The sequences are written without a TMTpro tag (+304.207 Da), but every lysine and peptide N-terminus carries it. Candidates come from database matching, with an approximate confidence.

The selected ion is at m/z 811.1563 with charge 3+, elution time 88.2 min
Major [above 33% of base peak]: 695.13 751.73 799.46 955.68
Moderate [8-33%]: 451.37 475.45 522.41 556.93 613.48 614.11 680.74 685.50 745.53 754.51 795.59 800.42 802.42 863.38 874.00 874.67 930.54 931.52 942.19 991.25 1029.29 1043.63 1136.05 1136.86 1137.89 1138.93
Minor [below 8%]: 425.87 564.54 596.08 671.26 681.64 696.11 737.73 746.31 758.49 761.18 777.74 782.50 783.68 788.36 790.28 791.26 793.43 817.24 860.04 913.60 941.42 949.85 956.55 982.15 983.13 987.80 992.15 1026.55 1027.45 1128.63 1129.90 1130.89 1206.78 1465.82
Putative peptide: KLVYLYLMNYAK
Estimated confidence: 0.99
Modified residues: only the fixed ones; Monoisotopic mass: 2430.4530 Da; Matched intensity: 60%
Fragment assignments: 425.87 b(2)^2, 451.37 y(1), 475.45 b(3)^2, 522.41 y(2), 556.93 b(4)^2, 613.48 b(5)^2, 685.50 y(3), 695.13 b(6)^2, 751.73 b(7)^2, 799.46 y(4), 800.42 y(4) M+1, 817.24 b(8)^2, 874.00 b(9)^2, 913.60 y(5)-17, 930.54 y(5), 931.52 y(5) M+1, 949.85 b(3), 955.68 b(10)^2, 982.15 b(11)-18^2, 991.25 b(11)^2, 1043.63 y(6), 1206.78 y(7), 1465.82 y(9)-17

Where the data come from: In terms of species, the sample is from Homo sapiens. Trypsin digestion with RapiGest, TMTpro 16plex labelling, C18 SPE, Accucore150 column 180 min gradient, Orbitrap Fusion Lumos, MS3 TMT with real-time search. Experimental condition: strain: HEK293T; material: cultured cells; extract: AHA-labelled newly synthesized proteins, streptavidin enrichment. Proteins were proteolysed with trypsin. The instrument was Orbitrap Fusion Lumos, and the fragmentation method was CID. Fragment masses are of low resolution, good to about 0.5 m/z.